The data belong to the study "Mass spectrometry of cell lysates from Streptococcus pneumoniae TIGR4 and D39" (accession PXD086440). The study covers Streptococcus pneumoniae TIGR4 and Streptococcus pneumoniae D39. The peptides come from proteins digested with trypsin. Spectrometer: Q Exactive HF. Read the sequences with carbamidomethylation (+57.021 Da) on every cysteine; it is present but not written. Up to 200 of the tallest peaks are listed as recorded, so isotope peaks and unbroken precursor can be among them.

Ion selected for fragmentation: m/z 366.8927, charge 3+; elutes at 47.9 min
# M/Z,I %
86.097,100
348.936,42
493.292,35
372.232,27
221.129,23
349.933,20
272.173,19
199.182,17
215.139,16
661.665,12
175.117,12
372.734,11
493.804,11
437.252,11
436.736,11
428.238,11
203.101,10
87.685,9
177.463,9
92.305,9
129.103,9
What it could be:
* ILETTIRPR (near certain)
Modified residues: none
Formula: C48H87N15O14
Theoretical neutral mass: 1097.6557 Da
Intensity explained: 61%
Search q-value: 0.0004
Protein match: Ribonuclease Z (rnz, Q04LL3)
Organism: Streptococcus pneumoniae
Order taken from the database: L2-E3, T4-R7
Explained peaks: 86.10 imm L/I, 175.12 y1, 199.18 a2, 203.10 int TT, 215.14 int TI, 272.17 y2, 372.23 y6^2, 372.73 y6^2+i, 428.24 y7-17^2, 493.29 y8^2